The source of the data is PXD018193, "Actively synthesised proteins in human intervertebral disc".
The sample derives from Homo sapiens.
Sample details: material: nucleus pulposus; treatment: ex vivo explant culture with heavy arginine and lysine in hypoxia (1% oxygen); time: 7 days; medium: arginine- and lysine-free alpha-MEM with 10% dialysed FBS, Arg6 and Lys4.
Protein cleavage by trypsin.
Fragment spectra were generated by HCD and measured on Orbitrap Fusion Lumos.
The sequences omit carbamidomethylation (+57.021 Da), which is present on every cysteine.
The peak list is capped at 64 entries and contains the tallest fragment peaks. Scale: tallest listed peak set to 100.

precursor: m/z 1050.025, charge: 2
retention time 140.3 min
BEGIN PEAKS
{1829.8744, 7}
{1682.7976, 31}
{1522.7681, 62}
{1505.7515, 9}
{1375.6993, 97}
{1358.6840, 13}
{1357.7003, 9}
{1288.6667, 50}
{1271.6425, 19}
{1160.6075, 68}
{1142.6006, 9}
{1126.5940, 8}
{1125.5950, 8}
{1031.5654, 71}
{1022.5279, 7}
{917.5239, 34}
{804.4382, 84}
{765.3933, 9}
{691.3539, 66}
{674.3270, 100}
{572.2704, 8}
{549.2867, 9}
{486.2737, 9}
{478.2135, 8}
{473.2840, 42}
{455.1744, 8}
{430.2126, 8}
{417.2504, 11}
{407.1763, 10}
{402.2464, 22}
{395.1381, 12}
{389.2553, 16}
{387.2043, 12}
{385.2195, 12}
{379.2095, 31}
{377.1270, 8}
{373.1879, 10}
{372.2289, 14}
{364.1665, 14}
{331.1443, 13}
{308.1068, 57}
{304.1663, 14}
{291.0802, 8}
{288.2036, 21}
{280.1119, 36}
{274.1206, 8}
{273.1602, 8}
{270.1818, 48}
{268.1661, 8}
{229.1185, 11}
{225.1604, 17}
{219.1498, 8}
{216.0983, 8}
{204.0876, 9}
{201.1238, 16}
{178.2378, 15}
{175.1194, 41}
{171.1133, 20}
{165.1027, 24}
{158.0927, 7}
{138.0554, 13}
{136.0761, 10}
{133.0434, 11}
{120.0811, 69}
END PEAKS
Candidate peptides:
* LGVFCFSQENIIW[+31.9898]ANLR	90%
Mods: dioxidation on W13; Monoisotopic mass: 2098.0306 Da; Protein's organism: Homo sapiens; Neutral mass: 2098.035 Da; Order not fixed by the main ion series: L1-G2
Ions assigned: Imm-F (120.0811), Imm-C(cam) (133.0434), y1-NH3 (158.0927), b2 (171.1133), y1 (175.1194), int(SQ) (216.0983), b3 (270.1818), int(FC-CO) (280.1119), y2 (288.2036), int(GVF) (304.1663), int(FC) (308.1068), int(CFS-H2O) (377.1270), y3-NH3 (385.2195), a4 (389.2553), int(CFS) (395.1381), y3 (402.2464), int(VFC) (407.1763), b4 (417.2504), int(FCF) (455.1744), y4 (473.2840), y5-NH3 (674.3270), y5 (691.3539), y6 (804.4382), y7 (917.5239), y8 (1031.5654), y9-H2O (1142.6006), y9 (1160.6075), y10-NH3 (1271.6425), y10 (1288.6667), y11-H2O (1357.7003), y11-NH3 (1358.6840), y11 (1375.6993), y12-NH3 (1505.7515), y12 (1522.7681), y13 (1682.7976), y14 (1829.8744)